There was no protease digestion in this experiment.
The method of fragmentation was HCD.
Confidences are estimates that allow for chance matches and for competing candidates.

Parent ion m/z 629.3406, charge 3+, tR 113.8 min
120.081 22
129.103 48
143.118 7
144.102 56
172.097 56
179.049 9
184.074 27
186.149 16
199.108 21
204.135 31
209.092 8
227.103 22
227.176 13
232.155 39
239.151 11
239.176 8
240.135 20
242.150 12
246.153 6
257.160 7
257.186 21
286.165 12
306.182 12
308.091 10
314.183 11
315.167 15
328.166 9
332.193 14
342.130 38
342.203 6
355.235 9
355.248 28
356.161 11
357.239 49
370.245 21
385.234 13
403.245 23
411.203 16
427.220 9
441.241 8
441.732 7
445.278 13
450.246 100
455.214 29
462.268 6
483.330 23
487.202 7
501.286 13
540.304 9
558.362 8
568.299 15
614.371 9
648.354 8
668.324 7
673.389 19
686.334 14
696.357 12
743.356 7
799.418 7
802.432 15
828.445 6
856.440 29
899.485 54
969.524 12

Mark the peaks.
120.081 → imm(F)
199.108 → a2
204.135 → y2
209.092 → b2-18
227.103 → b2
242.150 → int. AIG
314.183 → y3-18
315.167 → y3-17
332.193 → y3
342.130 → int. PED
342.203 → int. DLI
355.235 → int. LIQ
356.161 → b3-18
370.245 → int. IQK
441.241 → y8-18^2+
441.732 → y8-17^2+
445.278 → y4
450.246 → y8^2+
455.214 → int. LPED
483.330 → int. LIQK
487.202 → b4-18
558.362 → y5
568.299 → int. PEDLI
673.389 → y6
686.334 → b6-18
696.357 → int. PEDLIQ
799.418 → b7-18
802.432 → y7
856.440 → b8-18
899.485 → y8
969.524 → b9-18

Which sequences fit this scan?
EPFMKAIGLPEDLIQKG (secure)